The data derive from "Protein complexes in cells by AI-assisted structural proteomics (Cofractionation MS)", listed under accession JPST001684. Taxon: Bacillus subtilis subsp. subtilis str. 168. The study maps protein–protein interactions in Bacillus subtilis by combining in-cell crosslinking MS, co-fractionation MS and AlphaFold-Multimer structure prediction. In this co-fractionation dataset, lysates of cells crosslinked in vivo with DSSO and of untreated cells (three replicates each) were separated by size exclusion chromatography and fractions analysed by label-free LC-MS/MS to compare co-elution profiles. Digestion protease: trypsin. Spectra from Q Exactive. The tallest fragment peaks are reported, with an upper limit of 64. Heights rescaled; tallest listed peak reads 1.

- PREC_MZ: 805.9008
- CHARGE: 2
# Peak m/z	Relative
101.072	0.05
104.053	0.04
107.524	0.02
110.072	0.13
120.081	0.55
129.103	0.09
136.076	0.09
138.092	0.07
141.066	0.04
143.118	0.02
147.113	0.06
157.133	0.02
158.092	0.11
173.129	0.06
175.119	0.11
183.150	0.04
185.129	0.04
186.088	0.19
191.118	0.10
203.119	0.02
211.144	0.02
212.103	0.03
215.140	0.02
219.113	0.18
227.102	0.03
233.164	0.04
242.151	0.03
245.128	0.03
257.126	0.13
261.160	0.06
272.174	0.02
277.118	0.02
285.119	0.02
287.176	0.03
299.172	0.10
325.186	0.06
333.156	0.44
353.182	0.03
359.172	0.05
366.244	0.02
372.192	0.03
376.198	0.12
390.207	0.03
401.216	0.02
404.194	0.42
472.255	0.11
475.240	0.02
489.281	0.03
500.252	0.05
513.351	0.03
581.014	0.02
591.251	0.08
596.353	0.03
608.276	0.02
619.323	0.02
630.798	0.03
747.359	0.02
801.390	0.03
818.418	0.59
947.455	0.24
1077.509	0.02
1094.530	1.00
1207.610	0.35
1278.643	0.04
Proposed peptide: FANAIFEPLW[+31.9898]TNR (highly likely, 90%)
Molecular formula: C75H107N19O21
Calculated monoisotopic mass: 1609.7889 Da
Intensity explained: 79%
Bond coverage: 9 of 12
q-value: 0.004
Organism: Bacillus subtilis
Measured neutral mass: 1609.787 Da
Identified fragments:
175.12  y1+
390.21  y3+
608.28  y4+
818.42  y6+
947.46  y7+
1094.53  y8+
1207.61  y9+
1278.64  y10+
219.11  b2+
333.16  b3+
404.19  b4+
158.09  y1-NH3+
372.19  y3-H2O+
591.25  y4-NH3+
801.39  y6-NH3+
1077.51  y8-NH3+
500.25  b5-NH3+
191.12  a2+
376.20  a4+
157.13  internal AI-CO
183.15  internal PL-CO
185.13  internal AI
186.09  internal AN
211.14  internal PL
227.10  internal EP
233.16  internal IF-CO
257.13  internal ANA
261.16  internal IF
277.12  internal FE
299.17  internal NAI
120.08  F immonium